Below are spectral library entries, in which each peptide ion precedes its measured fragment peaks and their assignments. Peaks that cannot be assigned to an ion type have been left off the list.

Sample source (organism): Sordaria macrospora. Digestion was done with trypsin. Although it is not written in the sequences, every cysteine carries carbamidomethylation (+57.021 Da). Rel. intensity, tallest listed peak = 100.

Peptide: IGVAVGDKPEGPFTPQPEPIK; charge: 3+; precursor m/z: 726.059
157.097:6 int GV
171.113:45 b2
226.118:19 int PQ
227.103:7 int PE
228.134:24 int GVA
244.129:10 int DK
270.181:37 b3
301.151:6 int GDK
313.223:11 a4
327.203:14 int GVAV
341.217:35 b4
343.162:6 int AVGD
357.250:49 y3
452.212:6 int PQPE
583.345:60 y5
808.456:85 y7
909.500:20 y8
918.478:6 y17(2+)
953.996:6 y18(2+)
1153.614:18 y10
1210.643:27 y11
1436.740:100 y13
1564.826:7 y14
1736.883:33 y16
Conf.: confident